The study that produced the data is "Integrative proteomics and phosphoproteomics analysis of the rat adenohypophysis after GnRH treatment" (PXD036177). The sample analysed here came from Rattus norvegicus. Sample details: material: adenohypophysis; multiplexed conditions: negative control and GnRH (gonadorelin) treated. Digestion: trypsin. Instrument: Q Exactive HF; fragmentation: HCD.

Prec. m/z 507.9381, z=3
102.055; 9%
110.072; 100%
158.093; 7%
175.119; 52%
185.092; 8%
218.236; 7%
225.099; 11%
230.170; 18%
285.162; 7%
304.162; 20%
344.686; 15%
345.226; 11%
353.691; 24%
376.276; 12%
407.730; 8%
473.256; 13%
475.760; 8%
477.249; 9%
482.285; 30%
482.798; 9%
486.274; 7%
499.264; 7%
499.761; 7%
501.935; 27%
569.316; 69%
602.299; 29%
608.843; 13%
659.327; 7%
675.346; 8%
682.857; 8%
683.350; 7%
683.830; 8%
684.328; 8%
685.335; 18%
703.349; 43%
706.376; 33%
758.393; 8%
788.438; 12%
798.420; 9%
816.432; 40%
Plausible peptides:
#1 [+229.1629]-DQETLHSHGIR	99%
Formula: C61[13C]4H105N20[15N]O21
Precursor error: +1.7 ppm
Protein match: RanBP-type and C3HC4-type zinc finger-containing protein 1 (Rbck1, Q62921)
Protein positions: 110-120
Species: Rattus norvegicus
Observed mass: 1520.792 Da
Stretches of unproven order: D1-Q2, G9-I10
Annotation: {"y1": 175.12, "y3": 345.23, "y4": 482.29, "y5": 569.32, "y5++": 285.16, "y6": 706.38, "y6++": 353.69, "b2": 473.26, "b3": 602.30, "b4": 703.35, "b5": 816.43, "b6++": 477.25, "y1-NH3": 158.09, "y6-H2O++": 344.69, "b4-H2O": 685.34, "b5-H2O": 798.42, "a5": 788.44, "parent-H2O+++": 501.94, "int(HS)": 225.10, "imm. E": 102.06, "imm. H": 110.07, "cleaved tag": 230.17}